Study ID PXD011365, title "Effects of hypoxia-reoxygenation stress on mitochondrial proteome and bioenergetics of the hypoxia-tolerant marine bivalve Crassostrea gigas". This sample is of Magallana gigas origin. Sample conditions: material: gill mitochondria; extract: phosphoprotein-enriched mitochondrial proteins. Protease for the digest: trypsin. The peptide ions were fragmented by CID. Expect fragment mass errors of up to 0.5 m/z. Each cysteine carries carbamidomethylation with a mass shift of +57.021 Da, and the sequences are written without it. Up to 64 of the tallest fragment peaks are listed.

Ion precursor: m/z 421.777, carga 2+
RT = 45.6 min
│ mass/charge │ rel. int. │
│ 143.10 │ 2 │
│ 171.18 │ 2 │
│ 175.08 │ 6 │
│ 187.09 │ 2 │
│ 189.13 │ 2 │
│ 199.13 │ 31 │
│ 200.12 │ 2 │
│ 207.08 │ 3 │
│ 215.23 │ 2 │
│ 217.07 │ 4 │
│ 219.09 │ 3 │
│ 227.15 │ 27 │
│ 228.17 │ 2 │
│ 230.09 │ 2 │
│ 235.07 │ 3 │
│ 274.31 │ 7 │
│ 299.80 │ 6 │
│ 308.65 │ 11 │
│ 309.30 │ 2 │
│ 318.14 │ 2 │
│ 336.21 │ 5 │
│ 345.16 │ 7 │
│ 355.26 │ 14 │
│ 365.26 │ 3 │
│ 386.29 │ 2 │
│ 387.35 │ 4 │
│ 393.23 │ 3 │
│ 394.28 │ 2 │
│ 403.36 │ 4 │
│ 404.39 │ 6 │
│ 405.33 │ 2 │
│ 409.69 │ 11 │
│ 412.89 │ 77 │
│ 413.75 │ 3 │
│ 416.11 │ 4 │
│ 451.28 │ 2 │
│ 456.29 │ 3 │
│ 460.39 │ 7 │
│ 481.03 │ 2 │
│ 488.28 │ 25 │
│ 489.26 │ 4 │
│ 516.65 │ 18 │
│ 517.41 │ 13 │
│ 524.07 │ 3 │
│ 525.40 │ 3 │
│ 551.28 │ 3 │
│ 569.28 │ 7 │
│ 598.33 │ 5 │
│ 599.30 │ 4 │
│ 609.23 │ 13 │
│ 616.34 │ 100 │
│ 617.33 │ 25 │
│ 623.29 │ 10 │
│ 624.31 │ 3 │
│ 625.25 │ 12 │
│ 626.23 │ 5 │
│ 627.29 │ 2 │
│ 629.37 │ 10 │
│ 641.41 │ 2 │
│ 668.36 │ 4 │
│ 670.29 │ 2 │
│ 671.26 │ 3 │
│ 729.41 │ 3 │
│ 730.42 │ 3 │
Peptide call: IIQTLVR (99%)
Mods: none
Elemental formula: C38H71N11O10
Backbone bonds with an ion: 6 of 6
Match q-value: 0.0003
Neutral mass: 841.539 Da
Order taken from the database: none
Fragment ions:
175.08 y1
387.35 y3
488.28 y4
616.34 y5
308.65 y5²⁺
729.41 y6
227.15 b2
355.26 b3
456.29 b4
569.28 b5
668.36 b6
598.33 y5-H2O
551.28 b5-H2O
199.13 a2
412.89 prec-H2O²⁺
489.26 y4 isotope
617.33 y5 isotope